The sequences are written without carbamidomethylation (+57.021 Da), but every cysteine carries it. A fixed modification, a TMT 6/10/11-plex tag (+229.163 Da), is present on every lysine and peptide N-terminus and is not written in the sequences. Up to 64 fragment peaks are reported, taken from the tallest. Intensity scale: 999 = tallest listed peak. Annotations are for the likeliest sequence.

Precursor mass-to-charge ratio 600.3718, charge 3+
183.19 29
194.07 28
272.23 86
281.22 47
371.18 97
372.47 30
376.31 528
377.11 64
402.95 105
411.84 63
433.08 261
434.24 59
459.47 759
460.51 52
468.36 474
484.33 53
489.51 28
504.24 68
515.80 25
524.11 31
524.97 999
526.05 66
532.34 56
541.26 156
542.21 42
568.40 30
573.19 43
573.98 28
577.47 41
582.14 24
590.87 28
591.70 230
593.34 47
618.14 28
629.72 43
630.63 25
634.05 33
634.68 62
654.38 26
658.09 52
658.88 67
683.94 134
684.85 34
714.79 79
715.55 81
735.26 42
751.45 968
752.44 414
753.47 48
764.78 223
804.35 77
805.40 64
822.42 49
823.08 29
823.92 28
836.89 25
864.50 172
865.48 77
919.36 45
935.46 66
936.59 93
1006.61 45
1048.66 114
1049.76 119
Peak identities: 272.23 -> y2 | 371.18 -> y3 | 376.31 -> y7 2+ | 433.08 -> y8 2+ | 459.47 -> b7-H2O 2+ | 468.36 -> b7 2+ | 484.33 -> y4 | 524.97 -> b8 2+ | 541.26 -> y5 | 542.21 -> y5 isotope | 568.40 -> y11 2+ | 593.34 -> b3 | 654.38 -> y6 | 751.45 -> y7 | 752.44 -> y7 isotope | 764.78 -> b13 2+ | 822.42 -> b6 | 864.50 -> y8 | 865.48 -> y8 isotope | 935.46 -> b7 | 1048.66 -> b8
Proposed peptide: SLYAASILPLGLVPR (very strong)
Modifications: only the fixed ones
Molecular formula: C82[13C]4H144N19[15N]O21
Calculated mass: 1798.0919 Da
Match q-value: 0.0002
Protein: G-patch domain protein (PAPYR_7847, A0ABQ8UC12)
Precursor neutral mass: 1798.094 Da

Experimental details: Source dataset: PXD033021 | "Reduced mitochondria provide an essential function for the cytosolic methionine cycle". Sample source (organism): Paratrimastix pyriformis. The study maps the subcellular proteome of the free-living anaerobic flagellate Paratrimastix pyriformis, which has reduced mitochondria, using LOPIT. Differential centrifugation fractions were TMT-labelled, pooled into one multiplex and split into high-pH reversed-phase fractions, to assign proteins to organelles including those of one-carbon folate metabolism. Conditions of this sample: material: cells; tmt channels: differential centrifugation subcellular fractions (LOPIT). Protease used: trypsin. Note that the data were acquired on Orbitrap Fusion with CID fragmentation. Low-resolution MS/MS; allow 0.5 m/z on fragment masses.